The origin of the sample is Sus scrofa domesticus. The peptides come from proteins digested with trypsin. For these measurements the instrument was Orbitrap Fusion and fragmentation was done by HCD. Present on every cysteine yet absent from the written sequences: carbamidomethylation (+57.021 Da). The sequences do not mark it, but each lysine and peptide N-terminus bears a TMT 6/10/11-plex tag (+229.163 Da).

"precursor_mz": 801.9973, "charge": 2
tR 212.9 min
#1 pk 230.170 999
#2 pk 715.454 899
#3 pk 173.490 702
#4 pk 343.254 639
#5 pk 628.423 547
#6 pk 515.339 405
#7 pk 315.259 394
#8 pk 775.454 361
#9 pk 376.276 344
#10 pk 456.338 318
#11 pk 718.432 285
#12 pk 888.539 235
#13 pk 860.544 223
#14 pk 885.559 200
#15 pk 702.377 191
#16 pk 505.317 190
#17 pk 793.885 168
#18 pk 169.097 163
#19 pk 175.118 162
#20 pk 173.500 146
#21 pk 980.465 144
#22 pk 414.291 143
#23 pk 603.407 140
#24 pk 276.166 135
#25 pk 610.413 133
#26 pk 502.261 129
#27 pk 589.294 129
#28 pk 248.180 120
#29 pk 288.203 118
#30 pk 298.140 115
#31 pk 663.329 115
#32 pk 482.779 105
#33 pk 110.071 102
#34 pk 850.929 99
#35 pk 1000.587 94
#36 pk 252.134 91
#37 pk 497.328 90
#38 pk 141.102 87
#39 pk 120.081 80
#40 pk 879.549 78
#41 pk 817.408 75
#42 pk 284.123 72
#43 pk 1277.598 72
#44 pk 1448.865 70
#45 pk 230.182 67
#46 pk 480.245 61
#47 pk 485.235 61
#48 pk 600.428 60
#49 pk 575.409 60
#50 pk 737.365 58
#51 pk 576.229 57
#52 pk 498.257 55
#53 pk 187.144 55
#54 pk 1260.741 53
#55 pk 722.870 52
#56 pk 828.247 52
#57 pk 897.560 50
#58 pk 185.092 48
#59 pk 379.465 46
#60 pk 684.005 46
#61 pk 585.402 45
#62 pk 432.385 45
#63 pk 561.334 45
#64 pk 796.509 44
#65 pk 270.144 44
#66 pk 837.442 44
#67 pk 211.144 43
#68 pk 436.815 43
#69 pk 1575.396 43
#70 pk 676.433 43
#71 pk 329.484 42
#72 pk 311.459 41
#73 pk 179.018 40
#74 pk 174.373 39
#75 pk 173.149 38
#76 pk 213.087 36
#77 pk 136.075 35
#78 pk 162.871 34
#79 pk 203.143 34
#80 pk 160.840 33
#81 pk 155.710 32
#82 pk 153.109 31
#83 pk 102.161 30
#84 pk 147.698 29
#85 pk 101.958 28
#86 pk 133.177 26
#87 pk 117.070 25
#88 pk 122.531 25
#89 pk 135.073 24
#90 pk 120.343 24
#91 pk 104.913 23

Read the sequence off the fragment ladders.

For precursor m/z 801.9973 and charge 2+: neutral mass 1601.980 Da.

y ions: C-terminus first, starting mass water plus a proton (19.018):
y1 376.276: +357.258 = K(+229.16)
y2 505.317: +129.041 = E
y4 715.454: +210.137 = perhaps L/I + P (order unknown)
y6 885.559: +170.105 = perhaps A + V, or G + L/I (order unknown)
y7 1000.587: +115.028 = D
y9 1260.741: +260.154 = perhaps F + L/I (order unknown)
From the last y ion up to MH+: 342.25 = L/I with the terminal +229.16

Reading the b ions from the N-terminus, with a proton (1.007) as the start:
b1 343.254: +342.247 = L/I with the terminal +229.16
b2 456.338: +113.084 = L/I
b3 603.407: +147.069 = F
b4 718.432: +115.025 = D
b5 775.454: +57.022 = G
b6 888.539: +113.085 = L/I

Sequence with mass gaps: LLFDGL[210.137]EK. Mass does not tell L from I, so L stands for either.

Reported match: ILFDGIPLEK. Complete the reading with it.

210.137 Da is PL, whose residues add up to 210.137.
Its calculated mass is 1601.980 Da, and the precursor gives 1601.980.

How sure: 0.99
Matched peaks: 376.276 is y1 | 505.317 is y2 | 715.454 is y4 | 885.559 is y6 | 1000.587 is y7 | 1260.741 is y9 | 343.254 is b1 | 456.338 is b2 | 603.407 is b3 | 718.432 is b4 | 775.454 is b5 | 888.539 is b6 | 585.402 is b3-H2O | 315.259 is a1 | 575.409 is a3 | 860.544 is a6 | 120.081 is imm(F) | 230.170 is cleaved tag
Likely co-fragmented peptide: LATLPATLDPAEYDISPETR [z=3] - 175.118 is y1 | 276.166 is y2 | 414.291 is b2 | 502.261 is y4 | 515.339 is b3 | 589.294 is y5 | 628.423 is b4 | 702.377 is y6 | 796.509 is b6 | 817.408 is y7 | 897.560 is b7 | 980.465 is y8 | 1277.598 is y11